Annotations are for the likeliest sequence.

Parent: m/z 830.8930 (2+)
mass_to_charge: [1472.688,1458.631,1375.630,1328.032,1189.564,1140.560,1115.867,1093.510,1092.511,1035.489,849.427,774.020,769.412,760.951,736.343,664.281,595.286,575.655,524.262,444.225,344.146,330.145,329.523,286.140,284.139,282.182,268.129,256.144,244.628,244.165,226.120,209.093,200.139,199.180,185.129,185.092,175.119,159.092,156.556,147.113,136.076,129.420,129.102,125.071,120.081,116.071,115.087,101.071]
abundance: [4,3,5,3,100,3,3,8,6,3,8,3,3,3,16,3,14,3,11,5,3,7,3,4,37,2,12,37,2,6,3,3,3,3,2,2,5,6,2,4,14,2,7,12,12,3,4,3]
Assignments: y1 at 175.119 | y3 at 524.262 | y5 at 736.343 | y6 at 849.427 | y8 at 1035.489 | y9 at 1092.511 | y10 at 1189.564 | y10(2+) at 595.286 | y12 at 1472.688 | b3 at 286.140 | b3-H2O at 268.129 | int PW-CO at 256.144 | int PW at 284.139 | Imm-Y at 136.076 | Imm-W at 159.092 | y9 13C at 1093.510
Proposed peptide: STPWPGGELPDWYR
Assignment confidence: near certain
Monoisotopic mass: 1659.7682 Da
From protein: Conserved protein (Rv2161c, O06216)
Species: Mycobacterium tuberculosis
Neutral mass: 1659.771 Da
Order not shown by the fragments: S1-T2, G7-E8, P10-D11, W12-Y13

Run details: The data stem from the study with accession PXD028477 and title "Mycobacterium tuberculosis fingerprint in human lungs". Species listed for the study: Homo sapiens and Mycobacterium tuberculosis H37Rv. The sample: material: exhaled breath condensate; extract: total protein, trypsin digest. Enzyme used for proteolysis: trypsin. Spectrometer: Q Exactive HF-X.